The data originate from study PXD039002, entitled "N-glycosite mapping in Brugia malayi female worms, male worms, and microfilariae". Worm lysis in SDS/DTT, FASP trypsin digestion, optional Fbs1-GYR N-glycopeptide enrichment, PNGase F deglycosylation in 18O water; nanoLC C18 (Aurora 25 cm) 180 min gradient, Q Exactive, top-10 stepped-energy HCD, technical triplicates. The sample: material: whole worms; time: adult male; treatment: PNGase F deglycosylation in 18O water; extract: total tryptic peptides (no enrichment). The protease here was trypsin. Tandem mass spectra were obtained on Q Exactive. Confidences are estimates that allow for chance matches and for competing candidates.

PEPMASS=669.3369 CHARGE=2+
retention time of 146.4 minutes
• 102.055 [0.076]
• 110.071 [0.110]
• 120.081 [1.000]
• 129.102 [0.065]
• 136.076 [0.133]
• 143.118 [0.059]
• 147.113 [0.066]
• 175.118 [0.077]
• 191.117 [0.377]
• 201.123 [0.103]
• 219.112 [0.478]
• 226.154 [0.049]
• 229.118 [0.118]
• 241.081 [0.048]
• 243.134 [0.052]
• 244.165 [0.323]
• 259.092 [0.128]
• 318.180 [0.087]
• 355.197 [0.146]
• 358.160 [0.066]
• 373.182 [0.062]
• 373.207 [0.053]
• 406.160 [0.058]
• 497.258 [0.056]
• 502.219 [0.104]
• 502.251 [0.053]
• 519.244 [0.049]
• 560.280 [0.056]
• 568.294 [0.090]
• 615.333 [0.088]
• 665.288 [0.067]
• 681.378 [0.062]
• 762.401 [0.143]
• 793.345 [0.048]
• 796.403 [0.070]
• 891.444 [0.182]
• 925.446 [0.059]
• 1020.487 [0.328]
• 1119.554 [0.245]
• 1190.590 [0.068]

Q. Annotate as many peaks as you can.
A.
  120.081 imm. F
  219.112 b2
  191.117 a2
  1020.487 y8
  244.165 y2
  1119.554 y9
  891.444 y7
  355.197 y3-H2O
  762.401 y6
  259.092 int(EE)
  229.118 int(VE)
  201.123 int(VE-CO)
  615.333 y5
  318.180 b3
  102.055 imm. E
  1190.590 y10
  147.113 y1
  358.160 int(VEE)
  129.102 y1-H2O
  406.160 int(EEF)
  560.280 y9(2+)
  373.207 y3
  502.251 y4
  243.134 int(LE)
  519.244 int(EEFL)
  226.154 y2-H2O
  241.081 int(EE-H2O)

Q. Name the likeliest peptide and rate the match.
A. FAVEEFLEEPK
How sure: 99%
Not ruled out: none close
Further peaks fit a co-eluting peptide: RTDEYQSSLEDLANAHR [z=3] - y1 175.118, b3 373.182, y4 497.258, y5 568.294, b5 665.288, y6 681.378, b6 793.345, y7 796.403, y8 925.446